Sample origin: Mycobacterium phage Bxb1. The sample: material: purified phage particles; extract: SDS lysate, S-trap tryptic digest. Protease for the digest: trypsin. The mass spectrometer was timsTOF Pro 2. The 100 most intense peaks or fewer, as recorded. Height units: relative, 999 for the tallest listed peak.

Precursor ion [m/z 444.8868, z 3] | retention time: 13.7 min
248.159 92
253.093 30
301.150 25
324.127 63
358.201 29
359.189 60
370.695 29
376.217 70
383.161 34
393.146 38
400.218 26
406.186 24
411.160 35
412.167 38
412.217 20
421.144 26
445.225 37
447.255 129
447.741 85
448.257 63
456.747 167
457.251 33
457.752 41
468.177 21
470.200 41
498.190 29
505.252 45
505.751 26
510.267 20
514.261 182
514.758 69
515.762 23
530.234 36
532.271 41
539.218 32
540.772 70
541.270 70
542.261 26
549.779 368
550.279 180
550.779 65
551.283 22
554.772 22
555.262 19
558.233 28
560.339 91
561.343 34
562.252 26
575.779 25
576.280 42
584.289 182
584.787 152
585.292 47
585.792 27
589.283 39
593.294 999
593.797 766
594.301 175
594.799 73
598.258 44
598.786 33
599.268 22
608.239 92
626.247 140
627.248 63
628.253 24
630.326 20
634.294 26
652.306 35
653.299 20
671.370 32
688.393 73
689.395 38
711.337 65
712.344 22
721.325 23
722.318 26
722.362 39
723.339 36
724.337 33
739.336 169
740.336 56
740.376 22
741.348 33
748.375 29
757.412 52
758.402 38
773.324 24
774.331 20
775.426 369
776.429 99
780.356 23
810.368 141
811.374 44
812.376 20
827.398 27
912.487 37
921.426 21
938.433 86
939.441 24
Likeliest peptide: FSADHSQIAQTK, 99%
Modified residues: none; Theoretical neutral mass: 1331.6470 Da; Precursor mass error: -6.3 ppm; Bonds covered: 10 of 11; Neutral mass: 1331.639 Da; Residues the ladder does not order: T11-K12
Peak annotations: 248.159 y2, 376.217 y3, 447.255 y4, 560.339 y5, 688.393 y6, 775.426 y7, 912.487 y8, 456.747 y8++, 514.261 y9++, 549.779 y10++, 593.294 y11++, 558.233 b5, 773.324 b7, 359.189 y3-NH3, 671.370 y6-NH3, 757.412 y7-H2O, 758.402 y7-NH3, 447.741 y8-H2O++, 505.252 y9-H2O++, 540.772 y10-H2O++, 541.270 y10-NH3++, 584.289 y11-H2O++, 530.234 a5, 253.093 internal-DH, 301.150 internal-AQT, 324.127 internal-ADH, 400.218 internal-SQIA, 411.160 internal-SADH, 448.257 y4 isotope, 457.251 y8++ isotope, 505.751 y9-H2O++ isotope, 514.758 y9++ isotope, 550.279 y10++ isotope, 550.779 y10++ 2nd isotope, 551.283 y10++ 3rd isotope, 561.343 y5 isotope, 584.787 y11-H2O++ isotope, 585.292 y11-H2O++ 2nd isotope, 585.792 y11-H2O++ 3rd isotope, 593.797 y11++ isotope, 594.301 y11++ 2nd isotope, 594.799 y11++ 3rd isotope, 689.395 y6 isotope, 774.331 b7 isotope, 776.429 y7 isotope